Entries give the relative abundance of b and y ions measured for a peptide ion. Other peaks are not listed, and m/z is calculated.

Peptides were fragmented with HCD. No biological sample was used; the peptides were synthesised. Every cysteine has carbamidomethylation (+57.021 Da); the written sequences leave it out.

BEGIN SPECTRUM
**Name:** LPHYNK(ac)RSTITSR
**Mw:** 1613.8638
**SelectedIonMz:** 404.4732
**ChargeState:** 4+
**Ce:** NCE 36
m/z	intensidade	atribuição
175.119	28	y1
211.144	1	b2
262.151	19	y2
348.203	5	b3
363.199	53	y3
410.735	1	y7(2+)
468.916	39	y11(3+)
476.283	7	y4
495.788	7	y8(2+)
501.267	5	y12(3+)
552.810	26	y9(2+)
577.330	5	y5
634.341	100	y10(2+)
664.362	13	y6
702.871	43	y11(2+)
END SPECTRUM

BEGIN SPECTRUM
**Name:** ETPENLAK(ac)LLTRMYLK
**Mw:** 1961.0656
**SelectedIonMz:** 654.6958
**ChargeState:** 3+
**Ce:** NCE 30
m/z	intensidade	atribuição
147.113	7	y1
231.098	7	b2
260.197	6	y2
519.312	2	y8(2+)
604.365	6	y9(2+)
639.884	28	y10(2+)
696.426	15	y11(2+)
753.447	44	y12(2+)
811.449	4	y6
817.969	31	y13(2+)
866.495	100	y14(2+)
924.534	4	y7
1037.618	4	y8
1207.723	2	y9
1278.760	2	y10
END SPECTRUM

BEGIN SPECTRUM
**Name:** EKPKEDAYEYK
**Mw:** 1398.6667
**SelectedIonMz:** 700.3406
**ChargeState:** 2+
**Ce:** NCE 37
m/z	intensidade	atribuição
147.113	51	y1
258.145	10	b2
310.176	100	y2
355.198	24	b3
439.219	15	y3
483.293	2	b4
523.245	23	y8(2+)
571.772	43	y9(2+)
602.282	20	y4
635.819	8	y10(2+)
673.319	33	y5
788.346	30	y6
798.399	3	b7
917.389	59	y7
961.463	10	b8
1045.484	36	y8
1090.505	4	b9
1142.536	79	y9
1253.568	3	b10
END SPECTRUM

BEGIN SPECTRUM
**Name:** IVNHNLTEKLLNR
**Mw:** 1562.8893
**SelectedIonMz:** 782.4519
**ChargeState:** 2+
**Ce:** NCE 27
m/z	intensidade	atribuição
175.119	14	y1
213.160	9	b2
464.262	12	b4
515.330	8	y4
578.305	17	b5
619.354	41	y10(2+)
676.376	100	y11(2+)
691.389	12	b6
725.910	25	y12(2+)
772.468	9	y6
873.515	25	y7
986.599	25	y8
1100.642	39	y9
1237.701	8	y10
1351.744	10	y11
END SPECTRUM

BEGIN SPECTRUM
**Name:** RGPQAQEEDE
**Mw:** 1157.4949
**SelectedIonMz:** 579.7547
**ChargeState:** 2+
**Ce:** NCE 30
m/z	intensidade	atribuição
148.060	60	y1
214.130	6	b2
255.643	6	b5(2+)
263.087	100	y2
319.672	10	b6(2+)
384.193	10	b7(2+)
392.130	7	y3
439.241	63	b4
448.715	4	b8(2+)
506.228	5	b9(2+)
510.278	50	b5
521.173	5	y4
638.337	89	b6
649.231	5	y5
767.379	67	b7
896.422	91	b8
1011.449	60	b9
END SPECTRUM

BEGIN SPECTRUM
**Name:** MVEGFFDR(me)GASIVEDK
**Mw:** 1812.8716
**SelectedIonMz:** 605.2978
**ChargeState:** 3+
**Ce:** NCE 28
m/z	intensidade	atribuição
147.113	3	y1
231.116	14	b2
262.140	7	y2
360.159	2	b3
391.182	3	y3
490.251	3	y4
494.775	2	y9(2+)
552.288	1	y10(2+)
625.822	5	y11(2+)
690.367	2	y6
699.357	5	y12(2+)
727.867	31	y13(2+)
792.389	100	y14(2+)
841.923	27	y15(2+)
END SPECTRUM

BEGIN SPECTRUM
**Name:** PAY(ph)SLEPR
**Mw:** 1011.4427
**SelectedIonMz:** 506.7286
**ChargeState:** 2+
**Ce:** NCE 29
m/z	intensidade	atribuição
169.097	24	b2
175.119	8	y1
272.172	100	y2
401.214	9	y3
412.127	22	b3
458.202	7	y7(2+)
499.159	10	b4
514.298	7	y4
601.330	22	y5
612.243	10	b5
741.286	25	b6
844.360	63	y6
915.397	77	y7
END SPECTRUM

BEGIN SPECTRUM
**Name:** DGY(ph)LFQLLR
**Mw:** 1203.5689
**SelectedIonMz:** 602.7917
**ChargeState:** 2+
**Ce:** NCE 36
m/z	intensidade	atribuição
173.056	7	b2
175.119	35	y1
288.203	23	y2
401.287	36	y3
416.085	69	b3
529.169	9	b4
529.346	52	y4
676.414	100	y5
789.498	75	y6
1032.528	14	y7
1089.549	1	y8
END SPECTRUM

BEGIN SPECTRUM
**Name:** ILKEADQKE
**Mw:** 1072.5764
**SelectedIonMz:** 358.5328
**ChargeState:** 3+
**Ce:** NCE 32
m/z	intensidade	atribuição
148.060	47	y1
276.155	100	y2
404.214	37	y3
424.211	44	y7(2+)
519.241	36	y4
590.278	37	y5
719.321	89	y6
847.416	19	y7
END SPECTRUM

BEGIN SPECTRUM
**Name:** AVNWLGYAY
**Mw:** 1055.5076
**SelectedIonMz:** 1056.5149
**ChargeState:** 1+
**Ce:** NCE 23
m/z	intensidade	atribuição
253.118	1	y2
285.156	17	b3
416.182	2	y3
471.235	57	b4
473.203	3	y4
584.319	81	b5
586.287	26	y5
641.341	36	b6
772.366	18	y6
804.404	100	b7
875.441	97	b8
886.409	14	y7
END SPECTRUM

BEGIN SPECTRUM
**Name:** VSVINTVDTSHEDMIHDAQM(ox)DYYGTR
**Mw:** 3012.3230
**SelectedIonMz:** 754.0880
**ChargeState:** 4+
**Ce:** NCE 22
m/z	intensidade	atribuição
187.108	38	b2
286.176	19	b3
399.260	14	b4
729.302	5	y18(3+)
767.644	10	y19(3+)
800.667	19	y20(3+)
834.350	19	y21(3+)
866.359	10	y14(2+)
872.364	100	y22(3+)
910.059	100	y23(3+)
943.081	67	y24(3+)
972.092	52	y25(3+)
1150.963	5	y19(2+)
END SPECTRUM

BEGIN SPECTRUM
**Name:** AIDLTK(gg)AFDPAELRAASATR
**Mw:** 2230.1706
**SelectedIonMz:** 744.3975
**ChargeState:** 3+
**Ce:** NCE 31
m/z	intensidade	atribuição
175.119	4	y1
185.128	8	b2
300.155	24	b3
413.239	3	b4
423.251	8	y8(2+)
514.287	3	b5
523.291	1	y10(2+)
571.817	100	y11(2+)
629.331	9	y12(2+)
702.865	26	y13(2+)
738.384	56	y14(2+)
756.425	2	b6
827.462	1	b7
859.453	23	y15(2+)
909.977	26	y16(2+)
966.518	6	y17(2+)
1024.032	12	y18(2+)
1089.557	2	b9
1142.628	4	y11
END SPECTRUM

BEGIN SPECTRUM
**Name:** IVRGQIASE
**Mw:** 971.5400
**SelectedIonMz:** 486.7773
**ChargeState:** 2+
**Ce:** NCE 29
m/z	intensidade	atribuição
148.060	44	y1
213.160	3	b2
235.092	100	y2
277.674	4	b5(2+)
306.130	10	y3
334.216	8	b6(2+)
369.261	4	b3
369.735	7	b7(2+)
413.251	8	b8(2+)
419.214	2	y4
554.341	22	b5
667.425	42	b6
738.462	79	b7
760.395	7	y7
825.494	20	b8
859.463	2	y8
END SPECTRUM